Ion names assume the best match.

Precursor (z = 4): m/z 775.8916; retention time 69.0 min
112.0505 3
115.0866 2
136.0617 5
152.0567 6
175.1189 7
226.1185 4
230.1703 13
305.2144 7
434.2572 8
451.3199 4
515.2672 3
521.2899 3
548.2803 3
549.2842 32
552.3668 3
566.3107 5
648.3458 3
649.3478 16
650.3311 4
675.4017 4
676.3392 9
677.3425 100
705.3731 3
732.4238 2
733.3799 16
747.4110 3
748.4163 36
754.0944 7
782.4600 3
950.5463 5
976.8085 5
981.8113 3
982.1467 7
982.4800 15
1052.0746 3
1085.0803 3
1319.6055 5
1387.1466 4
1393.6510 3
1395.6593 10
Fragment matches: 175.1189 [y1], 648.3458 [y5], 705.3731 [y6], 1319.6055 [y11], 521.2899 [b2], 650.3311 [b3], 305.2144 [cleaved tag]
Putative IDs:
#1 [TMTpro]-TDEANC[Carbamidomethyl]PTK[TMTpro]RPEEVC[Carbamidomethyl]GPTQFR	90%
PTMs: a TMTpro tag on the N-terminus, carbamidomethylation on C6, a TMTpro tag on K9 and carbamidomethylation on C15
Chemical formula: C118[13C]14H212N34[15N]4O43S2
Calculated mass: 3099.5363 Da
Mass error: +0.3 ppm
Backbone bonds with an ion: 6 of 20
Protein's organism: Homo sapiens
Neutral mass: 3099.537 Da
Order taken from the database: T1-D2, A4-R10, P11-C15, P17-F20

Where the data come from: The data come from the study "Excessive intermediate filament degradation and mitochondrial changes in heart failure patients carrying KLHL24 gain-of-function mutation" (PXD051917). Derived from Homo sapiens. Digestion of the proteins employed trypsin. Instrument = Orbitrap Exploris 480; fragmentation = HCD.